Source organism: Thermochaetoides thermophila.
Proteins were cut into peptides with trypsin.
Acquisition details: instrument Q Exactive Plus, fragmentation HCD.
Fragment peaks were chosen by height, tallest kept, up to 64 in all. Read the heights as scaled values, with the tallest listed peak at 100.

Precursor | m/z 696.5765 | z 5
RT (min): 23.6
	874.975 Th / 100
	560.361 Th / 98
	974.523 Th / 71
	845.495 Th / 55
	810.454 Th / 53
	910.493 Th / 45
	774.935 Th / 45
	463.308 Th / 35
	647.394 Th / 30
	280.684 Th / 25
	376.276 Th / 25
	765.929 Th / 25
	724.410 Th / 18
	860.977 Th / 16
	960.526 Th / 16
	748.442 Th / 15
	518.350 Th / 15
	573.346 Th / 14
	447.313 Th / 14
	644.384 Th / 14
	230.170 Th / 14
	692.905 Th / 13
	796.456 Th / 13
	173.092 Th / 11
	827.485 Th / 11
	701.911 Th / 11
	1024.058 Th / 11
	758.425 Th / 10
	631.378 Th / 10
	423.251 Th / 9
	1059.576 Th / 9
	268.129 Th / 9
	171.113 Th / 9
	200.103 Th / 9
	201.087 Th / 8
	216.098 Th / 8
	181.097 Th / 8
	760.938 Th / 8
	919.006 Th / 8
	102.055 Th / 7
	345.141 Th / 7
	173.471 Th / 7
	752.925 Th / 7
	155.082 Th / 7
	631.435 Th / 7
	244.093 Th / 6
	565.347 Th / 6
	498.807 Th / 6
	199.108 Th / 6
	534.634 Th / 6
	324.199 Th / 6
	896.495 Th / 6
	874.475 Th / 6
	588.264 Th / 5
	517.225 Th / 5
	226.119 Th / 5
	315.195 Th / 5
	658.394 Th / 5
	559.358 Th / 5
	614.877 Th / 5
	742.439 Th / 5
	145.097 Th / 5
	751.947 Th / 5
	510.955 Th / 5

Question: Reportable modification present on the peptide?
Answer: Yes; a TMT 6/10/11-plex tag on the N-terminus and a TMT 6/10/11-plex tag on K30.

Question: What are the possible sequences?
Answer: (tmt)-TLEAPVRPPAEGTAEAQVATATNEPTSPSK(tmt) [98%]

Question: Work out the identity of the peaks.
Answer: b15++ 874.975, y3 560.361, y6 845.495, b14++ 810.454, b16++ 910.493, b13++ 774.935, y2 463.308, y4 647.394, y3++ 280.684, y1 376.276, b13-H2O++ 765.929, b12++ 724.410, y5 748.442, b3 573.346, b4 644.384, tag ion 230.170, internal TA 173.092, y6-H2O 827.485, b18++ 1024.058, b10++ 631.378, y6++ 423.251, b19++ 1059.576, internal VA 171.113, internal AQ 200.103, internal EA 201.087, internal TN 216.098, internal PT-H2O 181.097, imm E 102.055, internal TNE 345.141, internal TA-H2O 155.082, internal NE 244.093, b7++ 498.807, internal PT 199.108, y4++ 324.199, y4-H2O++ 315.195, internal TA-CO 145.097

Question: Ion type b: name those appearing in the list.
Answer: b3, b4, b7, b10, b12, b13, b14, b15, b16, b18 and b19.

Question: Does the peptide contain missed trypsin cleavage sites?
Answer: Zero.

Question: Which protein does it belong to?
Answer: Dihydrolipoamide acetyltransferase component of pyruvate dehydrogenase complex (CTHT_0009610, G0S0D3, Chaetomium thermophilum), residues 153 to 182.

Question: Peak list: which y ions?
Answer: y1, y2, y3, y4, y5 and y6.